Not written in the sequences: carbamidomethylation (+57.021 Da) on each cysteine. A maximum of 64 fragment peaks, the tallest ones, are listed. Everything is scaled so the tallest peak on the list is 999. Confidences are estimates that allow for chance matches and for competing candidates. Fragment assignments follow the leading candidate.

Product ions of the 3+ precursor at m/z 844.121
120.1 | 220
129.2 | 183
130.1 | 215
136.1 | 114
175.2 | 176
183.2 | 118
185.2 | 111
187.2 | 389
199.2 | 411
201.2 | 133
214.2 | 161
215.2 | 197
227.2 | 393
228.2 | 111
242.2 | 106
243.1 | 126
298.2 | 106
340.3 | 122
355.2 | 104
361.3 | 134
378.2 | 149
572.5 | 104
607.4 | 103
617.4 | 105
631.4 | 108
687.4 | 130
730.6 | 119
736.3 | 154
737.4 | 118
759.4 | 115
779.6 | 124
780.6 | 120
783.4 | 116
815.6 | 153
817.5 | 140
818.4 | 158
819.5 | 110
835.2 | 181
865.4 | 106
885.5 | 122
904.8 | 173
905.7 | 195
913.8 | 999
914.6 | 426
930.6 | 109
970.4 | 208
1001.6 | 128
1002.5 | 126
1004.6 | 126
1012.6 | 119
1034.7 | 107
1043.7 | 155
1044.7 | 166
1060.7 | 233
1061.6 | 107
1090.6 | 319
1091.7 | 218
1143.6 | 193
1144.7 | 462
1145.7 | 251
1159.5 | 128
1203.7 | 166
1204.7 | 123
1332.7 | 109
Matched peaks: 175.2 = y1, 617.4 = y5, 730.6 = y6, 817.5 = y7, 1090.6 = y10, 1203.7 = y11, 865.4 = y16++, 913.8 = y17++, 970.4 = y18++, 1043.7 = y19++, 215.2 = b2, 298.2 = b3-H2O, 687.4 = b6-H2O, 187.2 = a2, 1091.7 = y10 13C, 1204.7 = y11 13C
Candidates, best first:
1) TITEM[Oxidation]LPGILNQLGSESLSNLKR, probability 99%
Molecular formula: C108H188N30O37S | Calculated monoisotopic mass: 2529.3472 Da | Backbone bonds with an ion: 11 of 22 | From protein: Transcription factor BTF3 (A0A913X1K3) | Protein positions: 93-115 | Protein's organism: Exaiptasia diaphana

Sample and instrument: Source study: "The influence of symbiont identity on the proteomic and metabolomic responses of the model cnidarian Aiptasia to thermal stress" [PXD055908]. The sample comes from Exaiptasia diaphana. Sample details: material: host tissue fraction (symbionts removed). Digestion: trypsin. Instrument: Orbitrap Fusion Lumos; fragmentation: HCD. The fragment scans are low resolution (about ±0.5 m/z).